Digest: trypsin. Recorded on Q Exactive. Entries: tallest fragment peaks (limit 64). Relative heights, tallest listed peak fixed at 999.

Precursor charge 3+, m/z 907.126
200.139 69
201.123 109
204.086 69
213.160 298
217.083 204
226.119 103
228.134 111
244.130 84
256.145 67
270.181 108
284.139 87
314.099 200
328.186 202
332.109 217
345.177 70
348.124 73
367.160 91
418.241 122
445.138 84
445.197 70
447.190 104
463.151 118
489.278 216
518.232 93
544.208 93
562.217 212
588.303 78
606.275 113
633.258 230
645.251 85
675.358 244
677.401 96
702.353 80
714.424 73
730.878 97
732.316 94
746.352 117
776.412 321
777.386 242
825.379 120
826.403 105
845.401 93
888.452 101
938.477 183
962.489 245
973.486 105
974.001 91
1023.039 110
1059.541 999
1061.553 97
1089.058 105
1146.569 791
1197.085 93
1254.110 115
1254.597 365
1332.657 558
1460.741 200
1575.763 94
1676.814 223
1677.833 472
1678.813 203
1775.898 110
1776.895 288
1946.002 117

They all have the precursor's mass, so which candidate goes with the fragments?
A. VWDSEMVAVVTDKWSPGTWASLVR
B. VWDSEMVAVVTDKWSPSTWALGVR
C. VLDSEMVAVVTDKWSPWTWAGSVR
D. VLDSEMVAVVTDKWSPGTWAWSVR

Choice C (VLDSEMVAVVTDKWSPWTWAGSVR). Ion types: b and y; matched: 0 for A, 0 for B, 21 for C and 17 for D.

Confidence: 0.99
Peaks accounted for: 1059.541 [y9], 1146.569 [y10], 1332.657 [y11], 776.412 [y7], 213.160 [b2], 962.489 [y8], 675.358 [y6], 1676.814 [y14], 332.109 [int(DSE)], 489.278 [y5], 217.083 [int(SE)], 328.186 [b3], 314.099 [int(DSE-H2O)], 1460.741 [y12], 418.241 [y4], 463.151 [int(DSEM)], 1946.002 [y17], 1254.110 [y22^2], 1023.039 [y18^2], 1775.898 [y15], 201.123 [int(VT)], 270.181 [int(VAV)], 973.486 [y17^2], 447.190 [int(SEMV)], 888.452 [y15^2], 730.878 [y12^2], 1575.763 [y13], 845.401 [b8], 284.139 [int(PW)], 244.130 [int(DK)], 348.124 [int(SEM)], 445.197 [int(LDSE)], 345.177 [int(TDK)], 256.145 [int(PW-CO)]